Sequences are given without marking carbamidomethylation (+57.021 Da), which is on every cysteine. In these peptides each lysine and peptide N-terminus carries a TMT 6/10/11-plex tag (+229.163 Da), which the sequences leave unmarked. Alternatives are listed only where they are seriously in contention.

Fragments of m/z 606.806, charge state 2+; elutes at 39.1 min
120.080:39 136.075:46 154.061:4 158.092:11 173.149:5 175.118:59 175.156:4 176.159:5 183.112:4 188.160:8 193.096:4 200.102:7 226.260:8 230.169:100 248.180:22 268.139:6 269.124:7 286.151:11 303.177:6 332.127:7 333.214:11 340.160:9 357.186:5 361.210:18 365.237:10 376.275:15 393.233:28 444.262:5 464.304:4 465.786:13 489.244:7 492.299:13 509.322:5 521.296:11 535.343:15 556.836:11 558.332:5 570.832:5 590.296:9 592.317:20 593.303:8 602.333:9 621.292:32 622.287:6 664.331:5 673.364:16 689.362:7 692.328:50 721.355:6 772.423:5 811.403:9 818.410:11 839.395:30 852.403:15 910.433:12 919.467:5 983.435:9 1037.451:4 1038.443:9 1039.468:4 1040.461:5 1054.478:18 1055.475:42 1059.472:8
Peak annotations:
y1 +R 175.118
y2 +Q 303.177
y5 +AFA 592.317
y6 +E 721.355
y7 +M 852.403
b1 +M 361.210
b3 +ME 621.292
b4 +A 692.328
b5 +F 839.395
b6 +A 910.433
y1-NH3 158.092
y2-NH3 286.151
y3-NH3 357.186
a1 333.214
a3 593.303
a4 664.331
a5 811.403
internal-MEA 332.127
immonium F 120.080
cleaved tag 230.169
Top candidate: MMEAFAQR
Probability correct: 99%
Close rivals: nothing close
Molecular formula: C49[13C]4H86N13[15N]O14S2
Backbone bonds with an ion: 7 of 7
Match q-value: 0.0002
Order not shown by the fragments: none

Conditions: Source species: Homo sapiens. Conditions of this sample: strain: SaOS-2; material: osteosarcoma cells; tmt mix: MST4 overexpression and empty vector control, three replicates each. Protease used: trypsin. The fragmentation method was HCD, and the measurements were made on Orbitrap Fusion.